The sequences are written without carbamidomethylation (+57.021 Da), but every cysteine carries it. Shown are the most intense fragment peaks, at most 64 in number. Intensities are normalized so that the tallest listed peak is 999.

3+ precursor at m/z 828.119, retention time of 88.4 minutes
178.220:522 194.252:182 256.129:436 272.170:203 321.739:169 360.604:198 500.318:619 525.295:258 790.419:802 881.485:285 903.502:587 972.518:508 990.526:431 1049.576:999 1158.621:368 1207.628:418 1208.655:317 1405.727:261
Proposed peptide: (+42.01)-AAPRPSPAISVSVSAPAFYAPQKK - fairly confident, 90%
Mods: acetylation on the N-terminus
Molecular formula: C114H180N30O32
Theoretical neutral mass: 2481.3380 Da
Intensity explained: 70%
Backbone bonds with an ion: 6 of 23
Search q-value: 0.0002
From protein: Zyxin (ZYX, Q15942)
Taxon: Homo sapiens
Measured neutral mass: 2481.335 Da
Assignments: int. SPA (256.13), y4 (500.32), y9++ (525.30), b8 (790.42), y7 (881.49), b9 (903.50), b10-H2O (972.52), b10 (990.53), y9 (1049.58), b12-H2O (1158.62)

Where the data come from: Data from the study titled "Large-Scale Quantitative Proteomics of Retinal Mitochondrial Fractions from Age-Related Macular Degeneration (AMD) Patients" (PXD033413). Organism: Homo sapiens. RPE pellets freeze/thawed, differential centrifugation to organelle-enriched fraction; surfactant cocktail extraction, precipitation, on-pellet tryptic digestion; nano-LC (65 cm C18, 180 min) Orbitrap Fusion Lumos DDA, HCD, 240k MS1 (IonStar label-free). Sample conditions: material: retinal pigment epithelium, organelle-enriched fraction; clinical group: no AMD (Minnesota Grading System stage 1). Enzyme: trypsin. Acquired on Orbitrap Fusion Lumos.